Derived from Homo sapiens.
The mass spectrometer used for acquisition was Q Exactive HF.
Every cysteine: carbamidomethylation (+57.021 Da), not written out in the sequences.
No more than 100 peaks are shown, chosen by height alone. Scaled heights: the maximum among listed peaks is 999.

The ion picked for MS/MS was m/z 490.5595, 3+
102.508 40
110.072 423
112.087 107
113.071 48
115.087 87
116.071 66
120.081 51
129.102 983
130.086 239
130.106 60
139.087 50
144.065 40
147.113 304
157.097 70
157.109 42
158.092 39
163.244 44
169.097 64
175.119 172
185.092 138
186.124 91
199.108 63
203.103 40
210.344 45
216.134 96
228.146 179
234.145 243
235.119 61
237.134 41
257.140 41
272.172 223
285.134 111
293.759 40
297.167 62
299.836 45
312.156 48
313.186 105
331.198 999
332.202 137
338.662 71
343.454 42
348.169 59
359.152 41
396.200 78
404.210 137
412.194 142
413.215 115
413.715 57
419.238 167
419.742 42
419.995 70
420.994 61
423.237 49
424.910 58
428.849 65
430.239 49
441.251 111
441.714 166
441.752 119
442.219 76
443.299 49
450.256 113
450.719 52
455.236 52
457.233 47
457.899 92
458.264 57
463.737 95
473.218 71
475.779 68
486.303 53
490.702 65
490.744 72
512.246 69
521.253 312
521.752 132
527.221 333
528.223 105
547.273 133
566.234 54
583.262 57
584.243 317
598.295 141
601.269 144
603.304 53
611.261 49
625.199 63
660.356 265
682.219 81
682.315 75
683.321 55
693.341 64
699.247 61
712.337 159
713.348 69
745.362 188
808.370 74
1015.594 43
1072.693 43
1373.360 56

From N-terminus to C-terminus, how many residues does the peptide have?
It has 13 residues.

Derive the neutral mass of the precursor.
Multiplying (m/z − 1.00728) by 3 gives a neutral mass of 1468.657 Da.

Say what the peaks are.
y3+ (331.198) | y1-H2O+ (129.102) | b5-H3PO4+ (527.221) | b6-H3PO4+ (584.243) | b10-H3PO4++ (521.253) | y1+ (147.113) | y6+ (660.356) | y2+ (234.145) | y1-NH3+ (130.086) | b2+ (228.146) | b7-H3PO4+ (712.337) | b4-H3PO4+ (412.194) | internal PS (185.092) | y3+ isotope (332.202) | y5+ (547.273) | b10-H3PO4++ isotope (521.752) | b8-H3PO4++ (413.215) | Imm-R-NH3 (112.087) | b5-H3PO4+ isotope (528.223) | y3-H2O+ (313.186) | y2-H2O+ (216.134) | b9-H3PO4++ (463.737) | precursor-H3PO4+++ (457.899) | internal GK (186.124) | b6+ (682.219) | y3-H2O++ (157.097) | b7-H3PO4+ isotope (713.348) | b5+ (625.199) | b3-H3PO4+ (297.167) | y1-H2O+ isotope (130.106) | internal KLTD (458.264) | b8-H3PO4++ isotope (413.715) | y8++ (423.237)

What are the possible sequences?
1. RAS[Phospho]DDGKLTDPSK [99%]

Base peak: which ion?
m/z 331.198 represents y3+, namely the last 3 residues (PSK), charge 1+.

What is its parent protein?
RAF proto-oncogene serine/threonine-protein kinase (RAF1, P04049), residues 41 to 53.

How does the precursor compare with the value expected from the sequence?
Theoretical m/z = 490.5592, thus error = +0.5 ppm.

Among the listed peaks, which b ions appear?
b2, b5 and b6.